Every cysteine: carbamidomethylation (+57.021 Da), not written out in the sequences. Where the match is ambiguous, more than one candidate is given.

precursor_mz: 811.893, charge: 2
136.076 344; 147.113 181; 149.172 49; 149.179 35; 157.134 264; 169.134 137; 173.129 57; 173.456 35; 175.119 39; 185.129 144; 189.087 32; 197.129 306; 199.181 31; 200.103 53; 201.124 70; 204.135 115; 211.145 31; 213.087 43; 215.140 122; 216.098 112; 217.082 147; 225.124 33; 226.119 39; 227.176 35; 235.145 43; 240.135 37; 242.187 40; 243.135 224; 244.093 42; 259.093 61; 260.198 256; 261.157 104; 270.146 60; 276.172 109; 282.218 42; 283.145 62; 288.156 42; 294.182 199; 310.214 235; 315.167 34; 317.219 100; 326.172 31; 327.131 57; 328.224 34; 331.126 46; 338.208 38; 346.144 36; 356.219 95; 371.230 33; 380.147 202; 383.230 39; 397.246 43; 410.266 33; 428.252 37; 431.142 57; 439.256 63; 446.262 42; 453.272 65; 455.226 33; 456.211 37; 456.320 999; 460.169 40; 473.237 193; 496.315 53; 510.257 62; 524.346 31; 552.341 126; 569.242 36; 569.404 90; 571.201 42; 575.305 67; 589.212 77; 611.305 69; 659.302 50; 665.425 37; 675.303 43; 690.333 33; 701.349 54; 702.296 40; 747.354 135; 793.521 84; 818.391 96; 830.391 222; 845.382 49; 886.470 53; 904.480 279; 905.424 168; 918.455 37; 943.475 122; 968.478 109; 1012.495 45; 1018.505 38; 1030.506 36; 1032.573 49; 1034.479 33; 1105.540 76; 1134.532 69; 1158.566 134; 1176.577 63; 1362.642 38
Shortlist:
  TDYFKPM(ox)TITDFK - probable
Elemental formula: C75H111N15O23S
Protein match: Transcriptional regulator, MarR family (HMPREF0397_0330, D5RAU5)
Taxon: Fusobacterium nucleatum
Neutral mass: 1621.771 Da
Annotation: 136.076 immonium Y; 147.113 y1+; 189.087 a2+; 217.082 b2+; 276.172 y2-H2O+; 294.182 y2+; 380.147 b3+; 510.257 y4+; 904.480 y8-CH4SO+; 968.478 y8+; 1032.573 y9-CH4SO+
Likely co-fragmented peptide: KIESNEEISQVASISAGDEEIGK [z=3] - 204.135 y2+; 242.187 b2+; 317.219 y3+; 371.230 b3+; 446.262 y4+; 575.305 y5+; 690.333 y6+; 701.349 b6+; 747.354 y7+; 818.391 y8+; 830.391 b7+; 905.424 y9+; 943.475 b8+; 1018.505 y10+; 1030.506 b9+; 1105.540 y11+; 1158.566 b10+; 1176.577 y12+

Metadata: Derived from Fusobacterium nucleatum subsp. nucleatum ATCC 23726. Sample conditions: strain: ATCC 23726; material: cells; genome: NZ_CP028109.1. The enzyme used for digestion was trypsin. Peptides were fragmented with HCD and the spectra were recorded on Orbitrap Fusion.